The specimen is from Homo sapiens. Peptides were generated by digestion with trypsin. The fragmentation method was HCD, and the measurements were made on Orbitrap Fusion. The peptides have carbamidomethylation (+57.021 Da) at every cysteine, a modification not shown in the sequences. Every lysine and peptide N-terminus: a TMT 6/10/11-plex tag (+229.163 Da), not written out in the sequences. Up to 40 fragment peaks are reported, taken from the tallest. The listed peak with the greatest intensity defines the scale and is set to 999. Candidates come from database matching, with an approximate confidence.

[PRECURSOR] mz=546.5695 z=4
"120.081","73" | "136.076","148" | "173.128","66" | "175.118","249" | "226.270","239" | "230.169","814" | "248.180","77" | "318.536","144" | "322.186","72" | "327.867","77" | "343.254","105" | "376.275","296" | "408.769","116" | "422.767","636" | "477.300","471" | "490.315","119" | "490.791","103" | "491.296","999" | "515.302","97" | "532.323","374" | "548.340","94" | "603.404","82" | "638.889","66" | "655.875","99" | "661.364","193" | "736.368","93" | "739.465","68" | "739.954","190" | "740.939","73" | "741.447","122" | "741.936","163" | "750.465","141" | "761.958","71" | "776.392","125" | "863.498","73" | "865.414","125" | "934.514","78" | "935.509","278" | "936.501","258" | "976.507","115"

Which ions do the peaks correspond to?
175.118: y1 | 322.186: y2 | 532.323: y4 | 661.364: y5 | 776.392: y6 | 976.507: y8 | 422.767: b3^2 | 491.296: b4^2 | 327.867: b4^3 | 761.958: b9^2 | 638.889: b7-H2O^2 | 120.081: Imm-F | 230.169: whole tag

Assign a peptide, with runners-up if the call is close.
EKQHLLSIDEPLFR [confident, 99%]

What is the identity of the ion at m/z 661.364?
mz=661.364; ion=y5; description=the last 5 residues (EPLFR), charge 1+

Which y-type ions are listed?
y1, y2, y4, y5, y6 and y8.

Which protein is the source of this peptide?
E3 ubiquitin-protein ligase RNF213 (RNF213, Q63HN8), residues 746 to 759.

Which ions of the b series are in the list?
b3, b4 and b9.